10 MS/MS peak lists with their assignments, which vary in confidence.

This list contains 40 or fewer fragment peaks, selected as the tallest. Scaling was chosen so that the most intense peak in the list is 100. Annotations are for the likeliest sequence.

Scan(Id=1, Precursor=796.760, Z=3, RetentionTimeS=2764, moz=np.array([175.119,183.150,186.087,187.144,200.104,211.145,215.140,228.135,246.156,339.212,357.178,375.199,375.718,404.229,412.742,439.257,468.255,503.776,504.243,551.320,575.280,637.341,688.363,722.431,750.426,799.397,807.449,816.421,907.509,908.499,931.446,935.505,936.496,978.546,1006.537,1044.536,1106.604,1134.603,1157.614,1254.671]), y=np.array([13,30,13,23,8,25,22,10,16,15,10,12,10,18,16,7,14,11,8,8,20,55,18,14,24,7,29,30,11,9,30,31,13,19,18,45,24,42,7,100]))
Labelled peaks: 175.12 = y1 +R; 246.16 = y2 +A; 375.20 = y3 +E; 504.24 = y4 +E; 575.28 = y5 +A; 688.36 = y6 +L; 816.42 = y7 +Q; 931.45 = y8 +D; 1044.54 = y9 +I; 1157.61 = y10 +I; 1254.67 = y11 +P; 339.21 = b3 +[+26.0157]-VGR; 637.34 = b6 +PSN; 750.43 = b7 +I; 375.72 = b7(2+); 807.45 = b8 +G; 404.23 = b8(2+); 935.51 = b9 +Q; 468.26 = b9(2+); 1006.54 = b10 +A; 503.78 = b10(2+); 1134.60 = b11 +Q; 907.51 = b17(2+); 799.40 = y7-17; 722.43 = a7; 978.55 = a10; 1106.60 = a11; 183.15 = int PI-28; 186.09 = int GQ; 200.10 = int QA; 211.15 = int PI; 228.14 = int NI; 357.18 = int IDQ; 439.26 = int PIID
Possible sequences: {"[+26.0157]-VGRPSNIGQAQPIIDQLAEEAR": "probable"}
Measured neutral mass: 2387.258 Da

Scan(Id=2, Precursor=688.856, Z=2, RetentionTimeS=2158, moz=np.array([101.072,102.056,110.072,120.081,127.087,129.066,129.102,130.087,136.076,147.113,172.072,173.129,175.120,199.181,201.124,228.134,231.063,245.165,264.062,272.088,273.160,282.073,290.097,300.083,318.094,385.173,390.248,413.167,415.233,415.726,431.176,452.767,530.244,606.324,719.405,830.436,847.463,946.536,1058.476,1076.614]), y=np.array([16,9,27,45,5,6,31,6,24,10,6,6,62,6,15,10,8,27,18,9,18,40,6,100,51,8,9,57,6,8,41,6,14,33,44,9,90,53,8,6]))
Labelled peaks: 175.12 = y1 +R; 390.25 = y3 +SK; 606.32 = y5 +SE; 719.41 = y6 +L; 847.46 = y7 +Q; 946.54 = y8 +V; 231.06 = b2 +[+27.9949]-DS; 318.09 = b3 +S; 431.18 = b4 +L; 530.24 = b5 +V; 830.44 = y7-17; 415.23 = y7-18(2+); 415.73 = y7-17(2+); 300.08 = b3-18; 413.17 = b4-18; 290.10 = a3; 173.13 = int SL-28; 201.12 = int SL; 228.13 = int VQ; 101.07 = Imm-Q; 102.06 = Imm-E
Possible sequences: {"[+27.9949]-DSSLVQLSESKR": "favoured", "DS[+27.9949]SLVQLSESKR": "outside chance"}
These differ only in where the modification sits.
Measured neutral mass: 1375.697 Da

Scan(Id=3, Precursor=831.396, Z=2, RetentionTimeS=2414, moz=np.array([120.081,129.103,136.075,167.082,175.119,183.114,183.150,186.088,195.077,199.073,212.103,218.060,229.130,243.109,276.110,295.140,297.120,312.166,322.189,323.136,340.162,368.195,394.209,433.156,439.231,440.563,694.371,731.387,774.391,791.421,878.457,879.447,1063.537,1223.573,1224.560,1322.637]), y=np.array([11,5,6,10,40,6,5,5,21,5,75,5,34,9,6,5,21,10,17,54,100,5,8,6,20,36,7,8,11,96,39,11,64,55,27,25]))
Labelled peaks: 175.12 = y1 +R; 322.19 = y2 +F; 694.37 = y5 +PFQ; 791.42 = y6 +P; 878.46 = y7 +S; 1063.54 = y9 +GQ; 1223.57 = y10 +C[+57.0215]; 1322.64 = y11 +V; 212.10 = b2 +[+26.0157]-QG; 340.16 = b3 +Q; 439.23 = b4 +V; 774.39 = y6-17; 195.08 = b2-17; 323.14 = b3-17; 312.17 = a3; 186.09 = int GQ; 218.06 = int C[+57.0215]G; 120.08 = Imm-F
Possible sequences: {"[+26.0157]-QGQVC[+57.0215]GQSPPFQFR": "probable"}
Measured neutral mass: 1660.777 Da

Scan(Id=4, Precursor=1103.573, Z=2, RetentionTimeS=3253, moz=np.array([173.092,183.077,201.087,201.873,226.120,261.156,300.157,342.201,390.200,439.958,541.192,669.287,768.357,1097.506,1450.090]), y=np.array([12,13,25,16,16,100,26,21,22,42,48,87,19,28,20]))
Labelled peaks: 261.16 = y2 +NK; 390.20 = y3 +E; 541.19 = y4 +C[+47.9847]; 669.29 = y5 +K; 768.36 = y6 +V; 201.09 = b2 +EA; 300.16 = b3 +V; 183.08 = b2-18; 173.09 = a2; 342.20 = int LLD
Possible sequences: {"EAVVNTQELLDLLVKC[+47.9847]ENK": "uncertain"}
Measured neutral mass: 2205.131 Da

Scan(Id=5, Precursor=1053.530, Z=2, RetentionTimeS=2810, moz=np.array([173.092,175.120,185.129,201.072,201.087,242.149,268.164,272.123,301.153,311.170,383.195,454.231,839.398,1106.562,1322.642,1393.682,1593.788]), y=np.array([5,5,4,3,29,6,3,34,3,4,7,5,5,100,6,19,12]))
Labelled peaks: 175.12 = y1 +R; 839.40 = y6; 1106.56 = y9 +PGL; 1322.64 = y11 +TD; 1393.68 = y12 +A; 1593.79 = y14 +SI; 201.09 = b2 +AE; 272.12 = b3 +A; 173.09 = a2; 185.13 = int AL; 242.15 = int LQ; 268.16 = int PGL
Possible sequences: {"AEALQSIATDPGLYQM[+31.9898]LPR": "outside chance"}
Measured neutral mass: 2105.045 Da

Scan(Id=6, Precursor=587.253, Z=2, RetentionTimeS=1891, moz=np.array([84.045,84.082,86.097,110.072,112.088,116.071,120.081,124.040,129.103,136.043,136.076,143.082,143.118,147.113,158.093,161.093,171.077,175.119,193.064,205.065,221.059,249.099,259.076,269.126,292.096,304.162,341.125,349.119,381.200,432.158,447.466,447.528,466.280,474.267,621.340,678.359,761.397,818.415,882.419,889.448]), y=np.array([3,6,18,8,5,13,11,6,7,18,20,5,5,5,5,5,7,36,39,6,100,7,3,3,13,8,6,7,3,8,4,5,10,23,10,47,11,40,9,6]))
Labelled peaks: 175.12 = y1 +R; 304.16 = y2 +E; 474.27 = y4 +GL; 621.34 = y5 +F; 678.36 = y6 +G; 882.42 = y8 +GM[+15.9949]; 221.06 = b2 +M[+31.9898]G; 292.10 = b3 +A; 349.12 = b4 +G; 158.09 = y1-17; 761.40 = y7-64; 818.42 = y8-64; 432.16 = b5-64; 136.04 = a1; 193.06 = a2; 205.07 = int GM[+15.9949]; 84.05 = Imm-E-18; 86.10 = Imm-L/I; 112.09 = Imm-R-17; 120.08 = Imm-F
Possible sequences: {"M[+31.9898]GAGM[+15.9949]GFGLER": "probable"}
Measured neutral mass: 1172.491 Da

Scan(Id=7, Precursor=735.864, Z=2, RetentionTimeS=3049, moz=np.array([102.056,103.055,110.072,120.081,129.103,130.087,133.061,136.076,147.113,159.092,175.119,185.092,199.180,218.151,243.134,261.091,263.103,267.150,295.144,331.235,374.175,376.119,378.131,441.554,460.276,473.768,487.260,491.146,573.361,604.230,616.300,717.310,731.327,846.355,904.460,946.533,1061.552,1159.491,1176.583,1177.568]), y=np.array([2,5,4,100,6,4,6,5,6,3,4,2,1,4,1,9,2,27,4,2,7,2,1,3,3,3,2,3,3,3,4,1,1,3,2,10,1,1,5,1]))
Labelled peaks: 147.11 = y1 +K; 218.15 = y2 +A; 331.24 = y3 +L; 460.28 = y4 +E; 573.36 = y5 +L; 946.53 = y8 +PM[+31.9898]L; 473.77 = y8(2+); 1061.55 = y9 +D; 1176.58 = y10 +D; 295.14 = b2 +FF; 129.10 = y1-18; 130.09 = y1-17; 267.15 = a2; 243.13 = int LE; 261.09 = int PM[+31.9898]; 263.10 = int FD; 374.18 = int PM[+31.9898]L; 376.12 = int DPM[+31.9898]; 378.13 = int FDD; 487.26 = int PM[+31.9898]LL; 491.15 = int DDPM[+31.9898]; 616.30 = int PM[+31.9898]LLE; 102.06 = Imm-E; 120.08 = Imm-F
Possible sequences: {"FFDDPM[+31.9898]LLELAK": "probable"}
Measured neutral mass: 1469.713 Da

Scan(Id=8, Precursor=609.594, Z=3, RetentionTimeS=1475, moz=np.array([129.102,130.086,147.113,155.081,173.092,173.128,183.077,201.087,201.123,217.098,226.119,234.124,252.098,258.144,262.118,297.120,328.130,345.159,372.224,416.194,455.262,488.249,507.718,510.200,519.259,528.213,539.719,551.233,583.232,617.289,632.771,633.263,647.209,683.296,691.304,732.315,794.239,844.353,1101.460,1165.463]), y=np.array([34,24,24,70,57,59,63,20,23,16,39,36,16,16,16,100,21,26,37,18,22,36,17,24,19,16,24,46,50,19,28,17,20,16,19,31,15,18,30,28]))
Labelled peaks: 147.11 = y1 +K; 372.22 = y3 +PQ; 519.26 = y4 +M[+15.9949]; 691.30 = y6 +GD; 539.72 = y9(2+) +SM[+31.9898]H; 1165.46 = y10 +S; 583.23 = y10(2+); 632.77 = y11(2+) +V; 683.30 = y12(2+) +T; 201.09 = b2 +EA; 129.10 = y1-18; 130.09 = y1-17; 258.14 = y2-17; 455.26 = y4-64; 507.72 = y9-64(2+); 1101.46 = y10-64; 551.23 = y10-64(2+); 183.08 = b2-18; 297.12 = b3-18; 732.32 = b7-17; 173.09 = a2; 173.13 = int TV-28; 201.12 = int TV; 226.12 = int PQ; 234.12 = int NF-28; 262.12 = int NF
Possible sequences: {"EANFTVSSM[+31.9898]HGDM[+15.9949]PQK": "probable"}
Measured neutral mass: 1825.760 Da

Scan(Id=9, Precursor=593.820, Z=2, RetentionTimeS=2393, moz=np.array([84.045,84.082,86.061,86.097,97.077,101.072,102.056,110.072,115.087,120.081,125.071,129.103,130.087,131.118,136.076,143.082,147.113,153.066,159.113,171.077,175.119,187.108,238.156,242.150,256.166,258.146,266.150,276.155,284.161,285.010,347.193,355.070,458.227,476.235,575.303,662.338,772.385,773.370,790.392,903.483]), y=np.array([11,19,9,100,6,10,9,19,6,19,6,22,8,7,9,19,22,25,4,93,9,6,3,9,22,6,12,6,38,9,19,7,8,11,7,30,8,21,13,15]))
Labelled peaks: 147.11 = y1 +K; 276.16 = y2 +E; 347.19 = y3 +A; 476.24 = y4 +E; 575.30 = y5 +V; 662.34 = y6 +S; 790.39 = y7 +Q; 903.48 = y8 +L; 171.08 = b2 +[+42.0106]-AG; 284.16 = b3 +L; 129.10 = y1-18; 130.09 = y1-17; 258.15 = y2-18; 458.23 = y4-18; 772.39 = y7-18; 773.37 = y7-17; 153.07 = b2-18; 266.15 = b3-18; 86.06 = a1; 143.08 = a2; 256.17 = a3; 159.11 = int SV-28; 187.11 = int SV; 242.15 = int LQ; 84.05 = Imm-E-18; 84.08 = Imm-K-17; 86.10 = Imm-L/I; 101.07 = Imm-Q; 102.06 = Imm-E
Possible sequences: {"[+42.0106]-AGLLQSVEAEK": "probable"}
Measured neutral mass: 1185.625 Da

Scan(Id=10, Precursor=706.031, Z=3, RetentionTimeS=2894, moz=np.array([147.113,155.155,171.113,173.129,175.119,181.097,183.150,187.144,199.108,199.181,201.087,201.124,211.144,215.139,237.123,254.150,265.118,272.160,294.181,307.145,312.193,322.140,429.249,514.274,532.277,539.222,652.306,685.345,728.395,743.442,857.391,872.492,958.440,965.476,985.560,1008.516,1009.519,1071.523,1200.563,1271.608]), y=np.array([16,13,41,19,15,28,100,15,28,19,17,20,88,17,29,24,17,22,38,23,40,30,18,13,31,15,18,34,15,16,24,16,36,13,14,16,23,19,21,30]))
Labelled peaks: 147.11 = y1 +K; 307.15 = y2 +C[+57.0215]; 685.35 = y5 +HQL; 857.39 = y7 +GD; 958.44 = y8 +T; 1071.52 = y9 +L; 1200.56 = y10 +E; 1271.61 = y11 +A; 211.14 = b2 +[+26.0157]-LA; 312.19 = b3 +T; 532.28 = b5 +YG; 294.18 = b3-18; 728.40 = b7-18; 183.15 = a2; 171.11 = int GI; 173.13 = int TV-28; 187.14 = int IT-28; 201.09 = int AE; 201.12 = int TV; 215.14 = int IT; 237.12 = int TY-28; 254.15 = int GIT-18; 265.12 = int TY; 272.16 = int GIT; 322.14 = int TYG
Possible sequences: {"[+26.0157]-LATYGITVAELTGDHQLC[+57.0215]K": "probable"}
Measured neutral mass: 2115.071 Da

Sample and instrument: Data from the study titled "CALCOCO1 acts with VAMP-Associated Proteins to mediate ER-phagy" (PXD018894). Organism(s): Homo sapiens. Sample conditions: strain: Flp-In T-REx HEK293; material: cell lysate; genotype: stable expression of EGFP-CALCOCO1; treatment: bait: EGFP-CALCOCO1; extract: GFP immunoprecipitate. The digesting enzyme was trypsin. Instrument used: Q Exactive. Fragmentation used: HCD.